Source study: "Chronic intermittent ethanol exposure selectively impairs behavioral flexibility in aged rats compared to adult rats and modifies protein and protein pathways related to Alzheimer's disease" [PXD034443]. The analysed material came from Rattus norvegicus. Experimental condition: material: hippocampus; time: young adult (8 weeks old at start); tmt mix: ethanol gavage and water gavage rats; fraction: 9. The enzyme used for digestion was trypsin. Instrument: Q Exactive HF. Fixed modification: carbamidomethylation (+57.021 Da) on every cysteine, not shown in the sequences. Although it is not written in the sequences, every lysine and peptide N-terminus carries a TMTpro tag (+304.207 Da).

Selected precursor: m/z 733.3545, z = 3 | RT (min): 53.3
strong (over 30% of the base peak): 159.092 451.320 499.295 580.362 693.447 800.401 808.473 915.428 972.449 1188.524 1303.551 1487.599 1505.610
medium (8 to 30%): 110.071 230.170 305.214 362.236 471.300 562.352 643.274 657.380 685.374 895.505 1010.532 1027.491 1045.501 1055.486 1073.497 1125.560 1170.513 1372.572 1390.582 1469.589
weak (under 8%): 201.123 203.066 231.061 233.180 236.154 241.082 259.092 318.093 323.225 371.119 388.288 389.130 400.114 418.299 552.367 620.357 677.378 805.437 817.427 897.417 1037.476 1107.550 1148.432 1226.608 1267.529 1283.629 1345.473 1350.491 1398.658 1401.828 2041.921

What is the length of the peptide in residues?
Length: 14 residues.

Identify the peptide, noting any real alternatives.
GHWDDGTN(deam)DSDLEK
Est. probability: 99%

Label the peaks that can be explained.
451.320 (y1); 580.362 (y2); 693.447 (y3); 808.473 (y4); 895.505 (y5); 1010.532 (y6); 1125.560 (y7); 1226.608 (y8); 1283.629 (y9); 1398.658 (y10); 362.236 (b1); 499.295 (b2); 685.374 (b3); 800.401 (b4); 915.428 (b5); 972.449 (b6); 1073.497 (b7); 1188.524 (b8); 1303.551 (b9); 1390.582 (b10); 1505.610 (b11); 562.352 (y2-H2O); 1107.550 (y7-H2O); 897.417 (b5-H2O); 1055.486 (b7-H2O); 1170.513 (b8-H2O); 643.274 (b9-H2O 2+); 1372.572 (b10-H2O); 1487.599 (b11-H2O); 471.300 (a2); 657.380 (a3); 1045.501 (a7); 203.066 (internal DS); 231.061 (internal DD); 318.093 (internal N(deam)DS); 389.130 (internal DDGT); 110.071 (H immonium); 159.092 (W immonium); 305.214 (tag ion)

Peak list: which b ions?
b1, b2, b3, b4, b5, b6, b7, b8, b9, b10 and b11.

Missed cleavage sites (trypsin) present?
Count: 0.

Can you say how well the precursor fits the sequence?
Theoretical m/z 733.3546; mass error -0.2 ppm.